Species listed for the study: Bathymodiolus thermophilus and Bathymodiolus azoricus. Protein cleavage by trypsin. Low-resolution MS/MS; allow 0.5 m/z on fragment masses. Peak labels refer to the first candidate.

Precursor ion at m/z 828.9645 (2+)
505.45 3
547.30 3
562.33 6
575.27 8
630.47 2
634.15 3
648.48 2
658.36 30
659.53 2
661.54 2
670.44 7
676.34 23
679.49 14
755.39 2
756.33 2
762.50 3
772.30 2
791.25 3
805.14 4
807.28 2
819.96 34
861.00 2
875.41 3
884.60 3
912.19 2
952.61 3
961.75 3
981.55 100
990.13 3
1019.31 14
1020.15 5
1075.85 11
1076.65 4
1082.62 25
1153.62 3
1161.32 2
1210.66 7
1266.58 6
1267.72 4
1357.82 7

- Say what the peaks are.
  y8: 884.60
y9: 981.55
y10: 1082.62
y11: 1153.62
y12: 1210.66
y13: 1357.82
y13++: 679.49
b5: 575.27
b6: 676.34
b6-H2O: 658.36
b7-H2O: 755.39
a5: 547.30
a6: 648.48
prec-H2O++: 819.96
b6-H2O isotope: 659.53

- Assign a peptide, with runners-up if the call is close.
  IWFGATPPDLSLIAR
How sure: 99%